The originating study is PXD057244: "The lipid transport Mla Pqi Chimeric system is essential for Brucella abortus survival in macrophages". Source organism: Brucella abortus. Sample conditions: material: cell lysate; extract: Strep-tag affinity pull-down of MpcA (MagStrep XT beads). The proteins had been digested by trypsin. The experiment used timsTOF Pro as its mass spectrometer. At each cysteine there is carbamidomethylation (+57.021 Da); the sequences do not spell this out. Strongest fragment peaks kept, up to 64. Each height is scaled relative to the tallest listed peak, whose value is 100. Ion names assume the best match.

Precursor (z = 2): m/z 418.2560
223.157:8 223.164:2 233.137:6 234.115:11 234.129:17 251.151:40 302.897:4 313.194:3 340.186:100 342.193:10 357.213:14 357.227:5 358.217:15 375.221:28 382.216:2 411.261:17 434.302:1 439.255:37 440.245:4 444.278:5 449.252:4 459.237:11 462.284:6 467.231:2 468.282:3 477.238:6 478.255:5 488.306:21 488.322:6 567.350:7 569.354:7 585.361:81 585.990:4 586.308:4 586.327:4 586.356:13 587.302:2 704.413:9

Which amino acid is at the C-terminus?
Residue: lysine (K).

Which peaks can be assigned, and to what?
int PLE at 340.19, y5 at 585.36, b2 at 251.15, int PLEV at 439.26, y3 at 375.22, y4 at 488.31, y3-H2O at 357.21, y6-H2O at 704.41, a2 at 223.16, y5-H2O at 567.35, b2-H2O at 233.14

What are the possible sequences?
LHPLEVK, probability 95%

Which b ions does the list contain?
b2.

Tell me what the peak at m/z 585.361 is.
The ion y5 accounts for m/z 585.361: the last 5 residues (PLEVK), charge 1+.

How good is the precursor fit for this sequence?
Calculated m/z 418.2554 implies an error of +1.3 ppm.

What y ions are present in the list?
y3, y4 and y5.